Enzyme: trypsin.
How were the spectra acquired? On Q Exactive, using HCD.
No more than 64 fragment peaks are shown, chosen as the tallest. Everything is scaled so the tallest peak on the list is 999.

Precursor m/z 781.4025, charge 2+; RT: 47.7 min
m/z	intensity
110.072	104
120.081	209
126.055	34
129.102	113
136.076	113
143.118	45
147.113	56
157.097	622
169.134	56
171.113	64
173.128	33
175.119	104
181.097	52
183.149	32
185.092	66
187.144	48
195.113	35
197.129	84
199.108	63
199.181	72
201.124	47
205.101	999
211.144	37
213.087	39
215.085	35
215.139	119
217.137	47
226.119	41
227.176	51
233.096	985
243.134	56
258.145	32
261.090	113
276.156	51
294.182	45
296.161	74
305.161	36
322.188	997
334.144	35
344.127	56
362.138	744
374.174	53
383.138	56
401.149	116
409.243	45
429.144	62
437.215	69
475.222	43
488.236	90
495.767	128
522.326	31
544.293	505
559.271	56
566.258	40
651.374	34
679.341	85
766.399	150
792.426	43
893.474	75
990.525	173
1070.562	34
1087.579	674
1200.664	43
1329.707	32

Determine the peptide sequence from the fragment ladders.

In neutral form, the 2+ precursor at m/z 781.4025 has a mass of 1560.790 Da.

Reading the y ions from the C-terminus, with water plus a proton (19.018) as the start:
y1 175.119: +156.101 = R
y2 322.188: +147.069 = F
y3 437.215: +115.027 = D
y4 566.258: +129.043 = E
y5 679.341: +113.083 = L/I
y6 792.426: +113.085 = L/I
y7 893.474: +101.048 = T
y8 990.525: +97.051 = P
y9 1087.579: +97.054 = P
y10 1200.664: +113.085 = L/I
y11 1329.707: +129.043 = E
From the last y ion up to MH+: 232.09 = a gap (could be M + T, in either order)

b series read N-terminus first; origin at a proton (1.007):
b2 233.096: +232.089 = a gap (could be M + T, in either order)
b3 362.138: +129.042 = E
b4 475.222: +113.084 = L/I

Result: [232.089 Da]ELPPTLLEDFR, incomplete where a mass is shown. L stands for leucine or isoleucine, which have the same mass.

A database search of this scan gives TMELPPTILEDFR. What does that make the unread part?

232.089 = TM (calculated 232.088)
Its calculated mass is 1560.786 Da, and the precursor gives 1560.790.

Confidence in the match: firm, 99%
Identified fragments: 120.081: imm(F), 171.113: internal-PT-CO, 175.119: y1+, 181.097: internal-PT-H2O, 183.149: internal-LP-CO, 187.144: internal-TI-CO, 195.113: internal-PP, 197.129: internal-TI-H2O, 199.108: internal-PT, 199.181: internal-IL-CO, 205.101: a2+, 211.144: internal-LP, 215.085: b2-H2O+, 215.139: internal-TI, 227.176: internal-IL, 233.096: b2+, 243.134: internal-EL, 261.090: internal-ME, 296.161: internal-PPT, 305.161: y2-NH3+, 322.188: y2+, 334.144: a3+, 344.127: b3-H2O+, 362.138: b3+, 374.174: internal-MEL, 409.243: internal-LPPT, 437.215: y3+, 475.222: b4+, 495.767: y8++, 522.326: internal-PPTIL, 544.293: y9++, 566.258: y4+, 651.374: internal-PPTILE, 679.341: y5+, 792.426: y6+, 893.474: y7+, 990.525: y8+, 1070.562: y9-NH3+, 1087.579: y9+, 1200.664: y10+, 1329.707: y11+